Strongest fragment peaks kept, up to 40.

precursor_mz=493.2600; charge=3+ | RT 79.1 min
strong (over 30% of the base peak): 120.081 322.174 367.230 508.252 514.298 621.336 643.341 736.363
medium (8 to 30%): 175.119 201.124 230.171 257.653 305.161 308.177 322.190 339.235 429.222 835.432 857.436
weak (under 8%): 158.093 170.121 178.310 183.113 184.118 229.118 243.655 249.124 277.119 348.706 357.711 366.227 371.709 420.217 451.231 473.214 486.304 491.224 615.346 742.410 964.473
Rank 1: (tmt)-HFEVDLGEFR (0.99)
Mods: a TMT 6/10/11-plex tag on the N-terminus; Calculated monoisotopic mass: 1476.7564 Da; Precursor mass error: +1.2 ppm; Share of listed intensity explained: 92%; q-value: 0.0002; Protein match: Delta(24)-sterol reductase (DIM, Q39085); Location: 107-116; Protein's organism: Arabidopsis thaliana; Observed mass: 1476.758 Da; Order not shown by the fragments: none
Peak identities:
175.119  y_1
322.190  y_2
451.231  y_3
508.252  y_4
621.336  y_5
736.363  y_6
835.432  y_7
964.473  y_8
367.230  b_1
184.118  b_1++
514.298  b_2
257.653  b_2++
643.341  b_3
322.174  b_3++
742.410  b_4
371.709  b_4++
857.436  b_5
429.222  b_5++
158.093  y_1-NH3
305.161  y_2-NH3
491.224  y_4-NH3
420.217  b_5-H2O++
339.235  a_1
486.304  a_2
615.346  a_3
201.124  int EV-CO
229.118  int EV
249.124  int FE-CO
277.119  int FE
120.081  imm(F)
230.171  cleaved tag

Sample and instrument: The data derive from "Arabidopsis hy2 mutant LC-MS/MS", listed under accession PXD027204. Source organism: Arabidopsis thaliana. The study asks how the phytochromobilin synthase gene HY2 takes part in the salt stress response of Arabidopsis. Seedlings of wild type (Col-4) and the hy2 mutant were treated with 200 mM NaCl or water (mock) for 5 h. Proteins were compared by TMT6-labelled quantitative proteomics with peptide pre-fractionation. Sample details: strain: Col-4; material: seedlings; genotype: wild type; medium: half-strength Murashige and Skoog, 1% sucrose, agar; fraction: 5. Protein cleavage by trypsin. Acquisition details: instrument Orbitrap Fusion Lumos, fragmentation HCD.